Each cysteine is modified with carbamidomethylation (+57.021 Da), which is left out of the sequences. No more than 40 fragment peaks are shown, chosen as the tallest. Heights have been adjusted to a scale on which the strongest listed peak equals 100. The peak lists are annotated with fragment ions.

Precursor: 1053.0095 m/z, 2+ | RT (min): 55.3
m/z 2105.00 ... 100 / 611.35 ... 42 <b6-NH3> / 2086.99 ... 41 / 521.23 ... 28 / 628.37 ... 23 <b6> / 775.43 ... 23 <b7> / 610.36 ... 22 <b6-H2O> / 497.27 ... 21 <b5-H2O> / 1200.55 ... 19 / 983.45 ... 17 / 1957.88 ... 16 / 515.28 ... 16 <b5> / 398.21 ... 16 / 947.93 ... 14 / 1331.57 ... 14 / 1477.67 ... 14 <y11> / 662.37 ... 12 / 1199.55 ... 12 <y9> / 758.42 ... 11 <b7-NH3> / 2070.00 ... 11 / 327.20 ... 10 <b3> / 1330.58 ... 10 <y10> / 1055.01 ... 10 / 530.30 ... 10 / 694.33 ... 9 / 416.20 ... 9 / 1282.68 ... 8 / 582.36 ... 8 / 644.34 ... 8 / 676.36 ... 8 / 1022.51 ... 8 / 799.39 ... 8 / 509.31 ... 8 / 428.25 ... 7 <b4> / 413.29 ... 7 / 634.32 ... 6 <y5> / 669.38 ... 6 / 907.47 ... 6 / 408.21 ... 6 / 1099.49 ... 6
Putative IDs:
* IVNTSLFMTDWYIDQMK, probability 0.99
Modified residues: none | Formula: C96H145N21O28S2 | Monoisotopic mass: 2104.0009 Da | Precursor mass error: +1.7 ppm | Matched intensity: 34% | Cleavages seen: 7 of 16

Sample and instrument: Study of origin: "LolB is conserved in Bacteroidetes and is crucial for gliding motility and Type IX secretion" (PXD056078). Derived from Flavobacterium johnsoniae. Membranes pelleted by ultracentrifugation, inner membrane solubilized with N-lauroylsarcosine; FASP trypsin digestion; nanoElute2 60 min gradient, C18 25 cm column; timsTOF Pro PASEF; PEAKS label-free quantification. Protein digestion was performed with trypsin. Recorded on timsTOF Pro.